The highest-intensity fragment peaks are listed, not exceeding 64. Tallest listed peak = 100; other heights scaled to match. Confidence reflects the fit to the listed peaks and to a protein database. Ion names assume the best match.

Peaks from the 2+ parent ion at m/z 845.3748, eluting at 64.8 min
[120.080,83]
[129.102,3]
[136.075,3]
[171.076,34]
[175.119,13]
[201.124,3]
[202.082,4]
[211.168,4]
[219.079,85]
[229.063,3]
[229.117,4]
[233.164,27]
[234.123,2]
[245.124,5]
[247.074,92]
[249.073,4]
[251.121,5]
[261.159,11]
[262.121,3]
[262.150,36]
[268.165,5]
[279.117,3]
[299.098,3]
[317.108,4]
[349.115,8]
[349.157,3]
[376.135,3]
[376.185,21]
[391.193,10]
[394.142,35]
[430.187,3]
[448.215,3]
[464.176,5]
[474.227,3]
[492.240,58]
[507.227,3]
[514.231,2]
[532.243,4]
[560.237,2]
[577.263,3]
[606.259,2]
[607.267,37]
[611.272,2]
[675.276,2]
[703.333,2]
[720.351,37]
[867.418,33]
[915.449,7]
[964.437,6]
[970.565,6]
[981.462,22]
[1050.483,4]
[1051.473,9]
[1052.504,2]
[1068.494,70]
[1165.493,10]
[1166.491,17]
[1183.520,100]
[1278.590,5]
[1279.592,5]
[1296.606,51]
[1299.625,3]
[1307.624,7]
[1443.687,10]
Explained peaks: 1183.520: y10, 247.074: b2, 219.079: a2, 120.080: immonium F, 1068.494: y9, 492.240: y4, 1296.606: y11, 607.267: y5, 720.351: y6, 262.150: y2, 394.142: b3, 867.418: y7, 233.164: int(FL-CO), 981.462: y8, 376.185: int(FLD), 1166.491: y10-NH3, 175.119: y1, 261.159: int(FL), 391.193: y3, 1051.473: y9-NH3, 964.437: y8-NH3, 1279.592: y11-H2O M+1, 464.176: int(DSNF), 1278.590: y11-H2O, 245.124: y2-NH3, 251.121: int(MF-CO), 229.117: int(LD), 317.108: int(DSN), 202.082: int(SN), 1050.483: y9-H2O, 299.098: int(DSN-H2O), 279.117: int(MF), 201.124: int(LD-CO), 507.227: b4, 229.063: b2-H2O, 474.227: y4-H2O, 376.135: b3-H2O
Leading candidate: DMFLDSNFLDTESR
How sure: 99%
Alternatives: -
Modified residues: none
Mass error: -0.1 ppm
Share of listed intensity explained: 86%
Bonds covered: 12 of 13
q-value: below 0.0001

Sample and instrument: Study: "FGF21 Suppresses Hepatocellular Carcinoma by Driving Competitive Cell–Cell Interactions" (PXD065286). The sample originates from Canis lupus familiaris. The sample: strain: MDCK; material: cells; genotype: FLAG-tagged ASK1 stable expression with tetracycline-inducible Scrib shRNA; extract: biotin switch, anti-FLAG immunoprecipitation of ASK1, trypsin digest. enzyme=trypsin. Note that the instrument was Q Exactive.